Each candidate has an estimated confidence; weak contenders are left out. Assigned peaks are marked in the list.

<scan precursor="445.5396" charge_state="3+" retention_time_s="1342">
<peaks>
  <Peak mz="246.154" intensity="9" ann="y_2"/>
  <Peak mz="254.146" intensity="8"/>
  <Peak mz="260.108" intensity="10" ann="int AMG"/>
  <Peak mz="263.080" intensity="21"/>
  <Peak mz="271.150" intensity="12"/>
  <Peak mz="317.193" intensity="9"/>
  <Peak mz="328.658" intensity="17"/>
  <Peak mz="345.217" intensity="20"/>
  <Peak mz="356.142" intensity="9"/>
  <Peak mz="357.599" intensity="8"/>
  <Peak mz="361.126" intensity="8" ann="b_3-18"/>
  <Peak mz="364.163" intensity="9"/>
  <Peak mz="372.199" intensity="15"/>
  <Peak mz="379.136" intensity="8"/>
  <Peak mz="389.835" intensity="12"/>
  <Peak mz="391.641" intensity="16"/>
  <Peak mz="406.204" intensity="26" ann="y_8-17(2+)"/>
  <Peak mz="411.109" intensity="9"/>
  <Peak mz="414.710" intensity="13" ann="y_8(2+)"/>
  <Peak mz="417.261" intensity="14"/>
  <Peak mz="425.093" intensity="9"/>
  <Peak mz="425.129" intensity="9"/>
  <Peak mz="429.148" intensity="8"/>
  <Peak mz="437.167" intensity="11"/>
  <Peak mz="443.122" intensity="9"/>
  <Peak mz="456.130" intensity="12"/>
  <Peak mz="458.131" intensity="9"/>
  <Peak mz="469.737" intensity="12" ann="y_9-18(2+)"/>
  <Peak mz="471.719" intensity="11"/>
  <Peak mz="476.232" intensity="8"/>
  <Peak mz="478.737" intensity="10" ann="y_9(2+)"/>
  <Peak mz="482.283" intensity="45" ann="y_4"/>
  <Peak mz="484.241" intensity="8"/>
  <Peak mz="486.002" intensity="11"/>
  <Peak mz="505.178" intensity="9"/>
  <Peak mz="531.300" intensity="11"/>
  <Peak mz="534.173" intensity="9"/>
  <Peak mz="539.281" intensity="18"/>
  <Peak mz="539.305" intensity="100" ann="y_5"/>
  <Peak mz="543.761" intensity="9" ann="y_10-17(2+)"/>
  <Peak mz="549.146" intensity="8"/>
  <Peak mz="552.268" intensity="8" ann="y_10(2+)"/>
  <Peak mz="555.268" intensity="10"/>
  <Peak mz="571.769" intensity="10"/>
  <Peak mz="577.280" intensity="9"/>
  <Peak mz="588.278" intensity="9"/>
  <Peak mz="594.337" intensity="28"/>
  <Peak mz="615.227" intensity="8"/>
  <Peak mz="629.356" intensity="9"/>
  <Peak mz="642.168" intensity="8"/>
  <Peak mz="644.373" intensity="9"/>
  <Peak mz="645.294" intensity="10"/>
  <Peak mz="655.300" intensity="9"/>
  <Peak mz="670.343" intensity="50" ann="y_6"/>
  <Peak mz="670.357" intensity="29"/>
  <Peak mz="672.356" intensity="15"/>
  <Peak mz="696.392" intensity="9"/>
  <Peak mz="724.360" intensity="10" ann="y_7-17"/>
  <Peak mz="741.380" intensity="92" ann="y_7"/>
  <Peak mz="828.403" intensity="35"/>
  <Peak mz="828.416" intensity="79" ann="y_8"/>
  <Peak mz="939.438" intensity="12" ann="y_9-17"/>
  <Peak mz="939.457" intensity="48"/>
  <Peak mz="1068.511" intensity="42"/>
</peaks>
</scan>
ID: AC(cam)FQSAMGHVAR
Match confidence: near certain, 99%
Mods: carbamidomethylation on C2
Molecular formula: C55H87N19O16S2
Calculated monoisotopic mass: 1333.6020 Da
Precursor mass error: -3.7 ppm
Bonds covered: 8 of 11
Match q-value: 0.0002
Neutral mass: 1333.597 Da
Specificity: one end was not made by the enzyme

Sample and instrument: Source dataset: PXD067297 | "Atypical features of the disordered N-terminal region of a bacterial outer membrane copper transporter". Sample origin: Caulobacter vibrioides NA1000. Sample conditions: strain: NA1000; medium: PYE. The protease here was trypsin. Mass spectrometer: timsTOF Pro.